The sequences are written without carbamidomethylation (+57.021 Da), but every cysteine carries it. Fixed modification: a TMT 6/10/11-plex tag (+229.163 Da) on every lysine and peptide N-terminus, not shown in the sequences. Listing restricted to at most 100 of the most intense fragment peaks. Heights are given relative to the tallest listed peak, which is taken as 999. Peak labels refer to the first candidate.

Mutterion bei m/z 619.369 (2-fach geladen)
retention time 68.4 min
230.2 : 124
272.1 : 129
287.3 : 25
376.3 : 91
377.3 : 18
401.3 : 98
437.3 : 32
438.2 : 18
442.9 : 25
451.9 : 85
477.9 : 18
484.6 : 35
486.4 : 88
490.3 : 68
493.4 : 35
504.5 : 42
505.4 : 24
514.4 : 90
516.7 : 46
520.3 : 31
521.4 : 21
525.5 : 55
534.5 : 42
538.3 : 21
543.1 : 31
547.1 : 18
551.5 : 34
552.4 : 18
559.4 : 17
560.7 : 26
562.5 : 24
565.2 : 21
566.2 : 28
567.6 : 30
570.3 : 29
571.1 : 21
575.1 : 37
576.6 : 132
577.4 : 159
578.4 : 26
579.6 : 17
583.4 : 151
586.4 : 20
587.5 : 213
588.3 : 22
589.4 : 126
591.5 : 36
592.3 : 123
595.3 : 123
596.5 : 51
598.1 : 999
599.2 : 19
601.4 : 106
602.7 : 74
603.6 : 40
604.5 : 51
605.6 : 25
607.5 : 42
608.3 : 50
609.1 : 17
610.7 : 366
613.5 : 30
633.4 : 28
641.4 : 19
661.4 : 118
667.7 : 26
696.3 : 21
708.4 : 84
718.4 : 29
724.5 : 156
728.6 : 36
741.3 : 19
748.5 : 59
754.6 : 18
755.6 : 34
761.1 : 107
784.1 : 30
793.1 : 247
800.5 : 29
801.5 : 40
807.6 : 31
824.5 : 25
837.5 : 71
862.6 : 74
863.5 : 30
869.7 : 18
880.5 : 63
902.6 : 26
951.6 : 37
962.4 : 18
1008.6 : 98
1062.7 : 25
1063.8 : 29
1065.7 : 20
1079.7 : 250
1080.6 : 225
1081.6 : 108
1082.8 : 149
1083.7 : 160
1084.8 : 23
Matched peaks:
- y(1), 376.3
- y(2), 490.3
- y(3), 577.4
- y(4), 724.5
- y(5), 837.5
- y(6), 951.6
- b(1), 287.3
- b(2), 401.3
- b(3), 514.4
- b(4), 661.4
- b(5), 748.5
- b(6), 862.6
- a(3), 486.4
- a(4), 633.4
- precursor-H2O++, 610.7
- y(1) M+1, 377.3
- y(3) M+1, 578.4
- b(6) M+1, 863.5
Candidate sequences:
1. GNLFSNK, 99%
Molecular formula: C50[13C]8H94N12[15N]2O15
Cleavages seen: 6 of 6
Organism: Homo sapiens
Precursor neutral mass: 1236.723 Da

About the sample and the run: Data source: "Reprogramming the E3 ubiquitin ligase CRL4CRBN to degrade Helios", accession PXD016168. The sample is from Homo sapiens. Enzyme: trypsin. The peptide ions were fragmented by CID; the mass spectrometer was Orbitrap Fusion Lumos. Fragment m/z values are accurate only to about 0.5.